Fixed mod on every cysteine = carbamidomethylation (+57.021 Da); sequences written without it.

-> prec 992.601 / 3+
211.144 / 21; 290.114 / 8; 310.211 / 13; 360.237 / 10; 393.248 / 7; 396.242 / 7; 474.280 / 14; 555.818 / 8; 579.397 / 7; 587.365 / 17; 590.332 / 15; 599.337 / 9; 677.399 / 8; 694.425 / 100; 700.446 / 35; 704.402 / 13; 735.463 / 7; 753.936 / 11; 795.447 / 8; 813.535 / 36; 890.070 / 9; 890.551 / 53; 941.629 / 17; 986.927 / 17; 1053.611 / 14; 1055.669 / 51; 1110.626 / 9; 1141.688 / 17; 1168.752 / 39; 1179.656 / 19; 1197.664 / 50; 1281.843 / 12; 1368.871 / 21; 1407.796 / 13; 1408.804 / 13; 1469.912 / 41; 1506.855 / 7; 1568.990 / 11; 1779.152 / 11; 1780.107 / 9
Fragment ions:
- 694.425: b6
- 890.551: b8
- 1055.669: y9
- 1197.664: b11
- 1469.912: y13
- 1168.752: y10
- 813.535: y7
- 700.446: y6
- 1368.871: y12
- 211.144: internal PL
- 1179.656: b11-H2O
- 1141.688: y21^2+
- 587.365: y5
- 986.927: parent-NH3^3+
- 941.629: y8
- 590.332: b11-H2O^2+
- 474.280: y4
- 1053.611: b9
- 1408.804: b13 M+1
- 310.211: internal PVI
- 704.402: b13^2+
- 1407.796: b13
- 1281.843: y11
- 1568.990: y14
- 1779.152: y16
- 753.936: b14^2+
- 360.237: y3
- 1110.626: b10
- 890.070: y16^2+
- 599.337: b11^2+
- 555.818: b10^2+
- 795.447: b15-H2O^2+
- 677.399: b6-NH3
- 735.463: y13^2+
- 1506.855: b14
- 396.242: b7^2+
- 579.397: b5
Leading candidate: RPVIIDPVYGSPLVTSLINKILLNGKR
Match probability: 0.99
PTMs: none; Elemental formula: C137H235N37O36; Share of listed intensity explained: 97%; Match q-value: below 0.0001; Protein match: Small ribosomal subunit protein uS7 (rpsG, A0ABY6I9Y8); Species: Streptomyces peucetius; Measured neutral mass: 2974.781 Da; Order not shown by the fragments: R1-I5, P12-L13, G25-R27

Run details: Species: Streptomyces peucetius subsp. caesius. Enzyme: trypsin. Peptides were fragmented with HCD and the spectra were recorded on Q Exactive HF.